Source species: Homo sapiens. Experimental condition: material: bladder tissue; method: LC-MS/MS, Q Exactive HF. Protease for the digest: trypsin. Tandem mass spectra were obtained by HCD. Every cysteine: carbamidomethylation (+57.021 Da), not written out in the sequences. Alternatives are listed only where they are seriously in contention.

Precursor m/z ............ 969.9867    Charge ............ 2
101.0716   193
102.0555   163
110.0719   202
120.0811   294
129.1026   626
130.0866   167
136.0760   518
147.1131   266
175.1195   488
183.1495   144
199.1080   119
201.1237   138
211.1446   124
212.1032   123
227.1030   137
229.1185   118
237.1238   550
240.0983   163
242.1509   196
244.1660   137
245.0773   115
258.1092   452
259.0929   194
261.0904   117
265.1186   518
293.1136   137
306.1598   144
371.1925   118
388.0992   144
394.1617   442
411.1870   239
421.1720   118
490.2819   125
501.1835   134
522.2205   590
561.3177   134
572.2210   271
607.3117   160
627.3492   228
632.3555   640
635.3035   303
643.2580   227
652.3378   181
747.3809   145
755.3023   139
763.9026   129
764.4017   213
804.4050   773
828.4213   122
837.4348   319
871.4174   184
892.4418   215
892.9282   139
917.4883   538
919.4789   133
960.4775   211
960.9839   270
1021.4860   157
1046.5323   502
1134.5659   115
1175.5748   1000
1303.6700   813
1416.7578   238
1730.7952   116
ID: TYEQLKEELGDAAAIMR as its M+1 isotope
Posterior probability: 0.90
Close rivals: n/a
Modified residues: none
Elemental formula: C83H136N22O29S
Calculated monoisotopic mass: 1936.9564 Da
Matched intensity: 72%
Order taken from the database: T1-Y2, A14-I15
Matched peaks: 175.1195 (y1), 306.1598 (y2), 490.2819 (y4), 561.3177 (y5), 632.3555 (y6), 747.3809 (y7), 804.4050 (y8), 917.4883 (y9), 1046.5323 (y10), 1175.5748 (y11), 1303.6700 (y12), 652.3378 (y12++), 1416.7578 (y13), 837.4348 (y15++), 265.1186 (b2), 394.1617 (b3), 522.2205 (b4), 635.3035 (b5), 892.4418 (b7), 1021.4860 (b8), 1134.5659 (b9), 763.9026 (y14-H2O++), 764.4017 (y14-NH3++), 828.4213 (y15-H2O++), 237.1238 (a2), 607.3117 (a5), 960.4775 (precursor-H2O++), 240.0983 (internal-EQ-H2O), 242.1509 (internal-QL), 258.1092 (internal-EQ), 259.0929 (internal-EE), 293.1136 (internal-YE), 371.1925 (internal-EQL), 421.1720 (internal-YEQ), 101.0716 (immonium Q), 102.0555 (immonium E), 136.0760 (immonium Y), 960.9839 (precursor-H2O++ isotope)